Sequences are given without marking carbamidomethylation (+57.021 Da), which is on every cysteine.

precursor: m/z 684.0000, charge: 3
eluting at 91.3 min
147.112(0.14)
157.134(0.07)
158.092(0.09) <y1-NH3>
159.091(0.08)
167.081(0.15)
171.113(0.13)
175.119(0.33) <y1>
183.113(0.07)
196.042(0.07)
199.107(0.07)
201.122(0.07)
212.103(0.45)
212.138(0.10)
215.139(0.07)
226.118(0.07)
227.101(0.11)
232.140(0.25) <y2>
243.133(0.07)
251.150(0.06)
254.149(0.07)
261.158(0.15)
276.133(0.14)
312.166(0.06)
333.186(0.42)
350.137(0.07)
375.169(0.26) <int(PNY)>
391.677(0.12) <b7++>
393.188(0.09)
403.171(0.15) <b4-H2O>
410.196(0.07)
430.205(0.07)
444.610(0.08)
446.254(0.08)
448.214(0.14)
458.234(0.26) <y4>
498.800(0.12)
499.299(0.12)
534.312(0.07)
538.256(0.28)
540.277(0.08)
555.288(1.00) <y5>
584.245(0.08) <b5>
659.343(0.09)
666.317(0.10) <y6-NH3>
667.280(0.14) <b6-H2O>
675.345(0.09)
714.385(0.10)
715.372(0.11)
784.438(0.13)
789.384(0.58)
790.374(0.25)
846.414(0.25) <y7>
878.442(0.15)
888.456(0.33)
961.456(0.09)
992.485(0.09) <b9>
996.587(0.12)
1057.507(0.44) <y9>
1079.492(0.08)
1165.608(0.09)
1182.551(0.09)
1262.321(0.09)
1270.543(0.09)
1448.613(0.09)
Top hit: EGPHYTPPIPNYQPPEGR with an M+1 precursor
Estimated probability: 0.90
Modified residues: none
Matched intensity: 36%
Protein: Large ribosomal subunit protein mL40 (MRPL40, Q9NQ50)
Protein positions: 174-191
Residues the ladder does not order: E1-Y5, T6-P7, P8-I9, P10-N11, Y12-Q13, P15-E16

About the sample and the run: Species: Homo sapiens. Conditions of this sample: material: colon mucosa biopsy (sigmoid); clinical group: healthy control; method: nanoLC C18, Q Exactive Plus, positive DDA, label-free. Digest: trypsin. Fragmentation method: HCD.